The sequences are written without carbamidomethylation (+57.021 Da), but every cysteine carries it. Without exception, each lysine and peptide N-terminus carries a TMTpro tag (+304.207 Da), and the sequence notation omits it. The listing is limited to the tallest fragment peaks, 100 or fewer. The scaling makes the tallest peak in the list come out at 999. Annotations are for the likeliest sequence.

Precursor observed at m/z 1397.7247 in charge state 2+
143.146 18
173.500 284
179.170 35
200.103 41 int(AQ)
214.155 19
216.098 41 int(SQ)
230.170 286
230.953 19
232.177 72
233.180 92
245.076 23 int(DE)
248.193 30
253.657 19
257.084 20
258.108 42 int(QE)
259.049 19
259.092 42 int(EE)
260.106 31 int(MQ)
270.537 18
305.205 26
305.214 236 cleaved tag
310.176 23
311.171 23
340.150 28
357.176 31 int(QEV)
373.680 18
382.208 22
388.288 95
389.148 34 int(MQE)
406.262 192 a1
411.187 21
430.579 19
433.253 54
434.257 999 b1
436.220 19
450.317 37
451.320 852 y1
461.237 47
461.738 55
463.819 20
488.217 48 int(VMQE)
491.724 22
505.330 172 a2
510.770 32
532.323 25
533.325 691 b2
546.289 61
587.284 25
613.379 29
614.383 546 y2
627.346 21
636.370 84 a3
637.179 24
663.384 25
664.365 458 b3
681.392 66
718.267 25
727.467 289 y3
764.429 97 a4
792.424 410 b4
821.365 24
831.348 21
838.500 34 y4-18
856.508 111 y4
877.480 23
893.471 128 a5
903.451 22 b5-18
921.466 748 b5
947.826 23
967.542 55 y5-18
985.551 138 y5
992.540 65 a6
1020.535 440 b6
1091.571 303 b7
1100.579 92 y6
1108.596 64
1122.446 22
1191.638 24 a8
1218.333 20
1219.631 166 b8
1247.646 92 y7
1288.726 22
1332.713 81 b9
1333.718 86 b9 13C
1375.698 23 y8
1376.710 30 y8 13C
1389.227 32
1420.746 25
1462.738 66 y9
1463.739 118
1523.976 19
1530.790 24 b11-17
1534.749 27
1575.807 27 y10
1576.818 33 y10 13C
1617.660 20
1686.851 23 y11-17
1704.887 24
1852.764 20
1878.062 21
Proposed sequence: EVMQEVAQLSQFDEELYK, probability 0.99
Modifications: only the fixed ones; Formula: C112[13C]14H198N24[15N]4O40S; Monoisotopic mass: 2793.4392 Da; Explained intensity: 78%; Residues whose order the peaks leave open: none

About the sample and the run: Species of origin: Rattus norvegicus. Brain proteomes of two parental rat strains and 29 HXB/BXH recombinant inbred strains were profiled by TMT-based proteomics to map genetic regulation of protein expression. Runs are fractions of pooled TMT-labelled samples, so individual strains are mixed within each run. Sample conditions: material: whole brain. Enzyme: trypsin. Peptides were fragmented with HCD and the spectra were recorded on Orbitrap Fusion.